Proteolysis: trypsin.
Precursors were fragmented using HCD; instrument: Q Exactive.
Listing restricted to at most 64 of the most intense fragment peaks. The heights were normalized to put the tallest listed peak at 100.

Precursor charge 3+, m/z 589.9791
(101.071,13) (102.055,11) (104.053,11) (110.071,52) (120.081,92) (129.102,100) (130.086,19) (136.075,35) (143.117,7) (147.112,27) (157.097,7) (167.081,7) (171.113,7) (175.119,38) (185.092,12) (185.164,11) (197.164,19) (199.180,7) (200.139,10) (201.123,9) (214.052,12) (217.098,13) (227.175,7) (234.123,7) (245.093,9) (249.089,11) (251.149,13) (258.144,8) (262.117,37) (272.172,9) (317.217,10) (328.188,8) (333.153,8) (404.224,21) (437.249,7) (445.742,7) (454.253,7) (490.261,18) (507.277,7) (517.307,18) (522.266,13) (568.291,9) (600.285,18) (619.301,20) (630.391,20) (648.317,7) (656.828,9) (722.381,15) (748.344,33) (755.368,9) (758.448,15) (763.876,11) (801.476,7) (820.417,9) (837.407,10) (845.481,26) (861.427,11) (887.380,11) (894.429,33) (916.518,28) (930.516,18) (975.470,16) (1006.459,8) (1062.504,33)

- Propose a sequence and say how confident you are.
  KIVDLHSNIEESVER
Chance of being right: 0.99

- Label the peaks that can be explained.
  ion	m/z
imm(E)	102.06
imm(H)	110.07
y1	175.12
IVD internal	328.19
b8-NH3++	445.74
b8++	454.25
y4	490.26
y10++	600.29
y5	619.30
y11-NH3++	648.32
y11++	656.83
y6	748.34
y13-NH3++	755.37
y13++	763.88
y14++	820.42
y7	861.43
y8	975.47
y9	1062.50

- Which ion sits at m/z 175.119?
  m/z 175.119 is due to y1, that is, the last residue (R), charge 1+.